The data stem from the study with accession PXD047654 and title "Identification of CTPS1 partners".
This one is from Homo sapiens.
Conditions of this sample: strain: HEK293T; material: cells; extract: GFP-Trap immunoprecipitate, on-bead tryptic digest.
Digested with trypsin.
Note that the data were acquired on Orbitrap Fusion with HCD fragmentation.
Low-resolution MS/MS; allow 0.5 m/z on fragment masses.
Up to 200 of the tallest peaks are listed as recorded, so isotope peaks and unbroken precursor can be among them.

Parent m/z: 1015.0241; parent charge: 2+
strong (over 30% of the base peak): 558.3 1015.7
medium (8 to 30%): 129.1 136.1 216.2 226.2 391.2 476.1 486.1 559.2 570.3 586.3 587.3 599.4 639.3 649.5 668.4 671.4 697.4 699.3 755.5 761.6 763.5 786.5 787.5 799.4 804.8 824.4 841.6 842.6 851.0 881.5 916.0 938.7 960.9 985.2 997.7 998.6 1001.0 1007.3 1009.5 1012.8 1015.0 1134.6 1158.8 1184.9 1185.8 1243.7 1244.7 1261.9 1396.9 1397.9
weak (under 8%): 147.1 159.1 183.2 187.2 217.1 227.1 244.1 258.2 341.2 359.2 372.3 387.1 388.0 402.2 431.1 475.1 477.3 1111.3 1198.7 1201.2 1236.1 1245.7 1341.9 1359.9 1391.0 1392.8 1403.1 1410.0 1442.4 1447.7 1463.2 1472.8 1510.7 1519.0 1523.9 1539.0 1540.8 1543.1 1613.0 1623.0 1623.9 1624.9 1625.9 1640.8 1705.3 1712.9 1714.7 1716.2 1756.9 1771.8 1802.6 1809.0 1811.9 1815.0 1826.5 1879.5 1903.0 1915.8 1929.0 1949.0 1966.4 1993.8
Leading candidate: KEFSFFPQSFILPQDAK (confidence 98%)
PTMs: none | Molecular formula: C98H141N21O26 | Precursor mass error: -1.0 ppm | Intensity explained: 18% | Backbone bonds with an ion: 7 of 16 | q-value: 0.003 | Neutral mass: 2028.034 Da | Order not fixed by the main ion series: K1-E2, F3-F5, P7-I11, P13-D15
Identified fragments: y5 at 558.3, y11 at 1243.7, y6 at 671.4, b6 at 786.5, y11 M+1 at 1244.7, y1-H2O at 129.1, y5 M+1 at 559.2, b5 at 639.3, y12 at 1391.0, b3-NH3 at 388.0, b3-H2O at 387.1, y1 at 147.1, b4-NH3 at 475.1, b2 at 258.2, a13 at 1540.8, y15 at 1771.8, b15 at 1811.9